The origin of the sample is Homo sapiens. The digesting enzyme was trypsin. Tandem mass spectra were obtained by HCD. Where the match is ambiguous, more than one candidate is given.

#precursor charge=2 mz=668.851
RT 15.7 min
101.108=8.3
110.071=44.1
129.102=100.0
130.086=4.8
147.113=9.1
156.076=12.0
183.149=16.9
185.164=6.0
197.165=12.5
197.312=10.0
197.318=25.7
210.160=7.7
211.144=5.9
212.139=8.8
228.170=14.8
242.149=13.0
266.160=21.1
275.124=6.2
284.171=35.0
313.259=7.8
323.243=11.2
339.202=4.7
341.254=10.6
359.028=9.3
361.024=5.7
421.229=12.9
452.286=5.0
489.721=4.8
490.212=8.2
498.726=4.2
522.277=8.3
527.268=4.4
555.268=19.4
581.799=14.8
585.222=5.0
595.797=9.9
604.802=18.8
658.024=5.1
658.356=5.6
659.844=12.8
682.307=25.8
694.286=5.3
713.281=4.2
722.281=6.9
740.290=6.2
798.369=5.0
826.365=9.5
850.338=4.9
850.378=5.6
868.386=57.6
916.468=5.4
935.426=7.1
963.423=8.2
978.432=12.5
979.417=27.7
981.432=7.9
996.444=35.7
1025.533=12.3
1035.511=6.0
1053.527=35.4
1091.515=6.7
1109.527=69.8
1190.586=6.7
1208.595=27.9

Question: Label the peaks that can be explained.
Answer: 101.108 (a1); 110.071 (immonium H); 129.102 (y1-18); 130.086 (y1-17); 147.113 (y1); 210.160 (b2-18); 211.144 (b2-17); 228.170 (b2); 242.149 (internal-IQ); 266.160 (y2-18); 275.124 (internal-HH); 284.171 (y2); 313.259 (a3); 323.243 (b3-18); 341.254 (b3); 421.229 (y3); 452.286 (b4-17); 489.721 (y7-18^2+); 490.212 (y7-17^2+); 498.726 (y7^2+); 522.277 (y4); 527.268 (b8^2+); 555.268 (y8^2+); 585.222 (internal-WC[Carbamidomethyl]TH); 595.797 (b9^2+); 604.802 (y9^2+); 659.844 (parent-18^2+); 682.307 (y5); 850.378 (y6-18); 868.386 (y6); 916.468 (b7); 978.432 (y7-18); 979.417 (y7-17); 996.444 (y7); 1025.533 (a8); 1035.511 (b8-18); 1053.527 (b8); 1091.515 (y8-18); 1109.527 (y8); 1190.586 (b9); 1208.595 (y9)

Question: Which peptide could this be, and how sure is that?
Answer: KVIQWC[Carbamidomethyl]THHK
Assignment confidence: firm

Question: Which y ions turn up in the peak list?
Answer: y1, y2, y3, y4, y5, y6, y7, y8 and y9.

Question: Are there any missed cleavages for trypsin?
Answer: 1 missed: after K1.

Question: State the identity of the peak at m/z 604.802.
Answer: At m/z 604.802: y9^2+, corresponding to the last 9 residues (VIQWCTHHK), charge 2+.

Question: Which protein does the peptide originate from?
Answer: S-phase kinase-associated protein 1 (SKP1, P63208), residues 57 to 66.